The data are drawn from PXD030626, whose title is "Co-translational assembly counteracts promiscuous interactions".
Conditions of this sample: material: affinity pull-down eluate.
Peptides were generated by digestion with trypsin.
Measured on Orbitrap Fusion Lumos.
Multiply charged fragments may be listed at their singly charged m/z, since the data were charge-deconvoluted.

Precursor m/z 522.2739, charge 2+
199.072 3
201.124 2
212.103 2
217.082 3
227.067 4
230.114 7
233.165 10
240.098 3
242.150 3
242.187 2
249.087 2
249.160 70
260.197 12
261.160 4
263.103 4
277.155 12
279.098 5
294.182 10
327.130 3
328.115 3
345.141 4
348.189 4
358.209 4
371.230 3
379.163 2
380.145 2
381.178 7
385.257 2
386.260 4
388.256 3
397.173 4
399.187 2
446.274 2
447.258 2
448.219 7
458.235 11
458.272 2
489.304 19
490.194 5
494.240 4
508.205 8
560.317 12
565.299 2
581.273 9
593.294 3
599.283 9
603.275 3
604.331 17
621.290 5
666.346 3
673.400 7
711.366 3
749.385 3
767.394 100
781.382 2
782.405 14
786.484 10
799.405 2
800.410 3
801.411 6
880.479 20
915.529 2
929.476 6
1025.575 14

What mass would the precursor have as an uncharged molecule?
1042.533 Da, calculated as (m/z − 1.00728) × 2.

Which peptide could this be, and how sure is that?
1. YLYDTQLK [99%]

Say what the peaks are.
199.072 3 int DT-H2O
201.124 2 none
212.103 2 int TQ-H2O
217.082 3 int DT
227.067 4 none
230.114 7 int TQ
233.165 10 none
240.098 3 none
242.150 3 int QL
242.187 2 y2-H2O
249.087 2 none
249.160 70 a2
260.197 12 y2
261.160 4 none
263.103 4 none
277.155 12 b2
279.098 5 int YD
294.182 10 none
327.130 3 int DTQ-H2O
328.115 3 none
345.141 4 int DTQ
348.189 4 none
358.209 4 none
371.230 3 y3-NH3
379.163 2 none
380.145 2 int YDT
381.178 7 none
385.257 2 none
386.260 4 none
388.256 3 y3
397.173 4 none
399.187 2 none
446.274 2 none
447.258 2 none
448.219 7 none
458.235 11 none
458.272 2 none
489.304 19 y4
490.194 5 none
494.240 4 none
508.205 8 int YDTQ
560.317 12 none
565.299 2 none
581.273 9 none
593.294 3 none
599.283 9 none
603.275 3 none
604.331 17 y5
621.290 5 none
666.346 3 none
673.400 7 none
711.366 3 none
749.385 3 y6-H2O
767.394 100 y6
781.382 2 none
782.405 14 none
786.484 10 none
799.405 2 none
800.410 3 none
801.411 6 none
880.479 20 y7
915.529 2 none
929.476 6 none
1025.575 14 none

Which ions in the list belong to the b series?
b2.

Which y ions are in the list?
y2, y3, y4, y5, y6 and y7.